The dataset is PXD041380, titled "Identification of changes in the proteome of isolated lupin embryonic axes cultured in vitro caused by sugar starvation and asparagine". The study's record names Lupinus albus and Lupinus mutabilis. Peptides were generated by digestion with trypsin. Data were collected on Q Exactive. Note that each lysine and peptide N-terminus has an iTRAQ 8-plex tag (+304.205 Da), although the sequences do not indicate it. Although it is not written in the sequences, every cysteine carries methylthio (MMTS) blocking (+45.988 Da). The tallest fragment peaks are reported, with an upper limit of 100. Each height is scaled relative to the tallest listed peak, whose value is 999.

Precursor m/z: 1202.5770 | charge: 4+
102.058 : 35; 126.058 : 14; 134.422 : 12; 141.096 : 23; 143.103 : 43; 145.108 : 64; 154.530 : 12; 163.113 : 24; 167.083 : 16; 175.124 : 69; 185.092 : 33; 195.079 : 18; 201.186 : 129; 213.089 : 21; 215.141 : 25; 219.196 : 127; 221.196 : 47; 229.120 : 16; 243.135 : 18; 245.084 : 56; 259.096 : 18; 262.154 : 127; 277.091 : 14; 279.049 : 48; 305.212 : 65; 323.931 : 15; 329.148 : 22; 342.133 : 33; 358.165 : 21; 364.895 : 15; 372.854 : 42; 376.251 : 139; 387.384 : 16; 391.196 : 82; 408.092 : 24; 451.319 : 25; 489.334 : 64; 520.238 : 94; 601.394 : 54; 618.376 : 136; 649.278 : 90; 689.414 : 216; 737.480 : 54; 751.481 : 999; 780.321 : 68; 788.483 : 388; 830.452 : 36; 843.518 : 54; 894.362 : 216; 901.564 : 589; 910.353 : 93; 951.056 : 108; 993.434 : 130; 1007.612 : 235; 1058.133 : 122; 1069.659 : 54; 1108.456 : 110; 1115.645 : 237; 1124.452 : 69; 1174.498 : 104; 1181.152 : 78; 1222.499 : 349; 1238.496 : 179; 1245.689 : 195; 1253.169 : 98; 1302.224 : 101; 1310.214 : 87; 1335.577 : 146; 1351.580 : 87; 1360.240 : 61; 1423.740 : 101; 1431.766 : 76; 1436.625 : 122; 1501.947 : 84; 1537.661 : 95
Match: ALEAVLPAKPSSQLTDM[Oxidation]ELDECEETTLNDVNMEEESR
Assignment confidence: 0.99
Modifications: oxidation on M17; Formula: C185[13C]14H328N50[15N]2O76S4; Theoretical neutral mass: 4806.2693 Da; Bond coverage: 26 of 36
Annotated peaks:
262.154	y2+
391.196	y3+
520.238	y4+
649.278	y5+
780.321	y6+
894.362	y7+
993.434	y8+
1108.456	y9+
1222.499	y10+
1335.577	y11+
1436.625	y12+
1537.661	y13+
376.251	b1+
489.334	b2+
618.376	b3+
689.414	b4+
788.483	b5+
901.564	b6+
1069.659	b8+
1501.947	b9+
751.481	b9++
843.518	b11++
951.056	b13++
1007.612	b14++
1058.133	b15++
1115.645	b16++
1310.214	b19++
1423.740	b21-NH3++
167.083	int(PS-H2O)
185.092	int(PS)
229.120	int(LD)
243.135	int(LE)
279.049	int(EC)
329.148	int(NDV)
408.092	int(ECE)
601.394	int(PAK)
305.212	tag ion